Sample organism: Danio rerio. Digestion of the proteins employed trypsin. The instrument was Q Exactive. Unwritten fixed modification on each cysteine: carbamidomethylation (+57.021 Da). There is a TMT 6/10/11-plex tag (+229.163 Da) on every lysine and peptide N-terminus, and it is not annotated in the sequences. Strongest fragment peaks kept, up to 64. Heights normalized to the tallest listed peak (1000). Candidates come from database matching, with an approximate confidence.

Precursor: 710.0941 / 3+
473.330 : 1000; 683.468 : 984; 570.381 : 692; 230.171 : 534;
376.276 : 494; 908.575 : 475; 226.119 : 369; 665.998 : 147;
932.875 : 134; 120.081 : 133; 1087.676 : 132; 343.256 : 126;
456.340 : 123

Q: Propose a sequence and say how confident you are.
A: ILNIPQILTEQYPK (confidence 99%)

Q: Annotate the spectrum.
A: 473.330 y2+, 683.468 b4+, 570.381 b3+, 230.171 tag ion, 376.276 y1+, 908.575 b6+, 226.119 int(PQ), 343.256 b1+, 456.340 b2+

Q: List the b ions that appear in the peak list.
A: b1, b2, b3, b4 and b6.

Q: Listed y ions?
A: y1 and y2.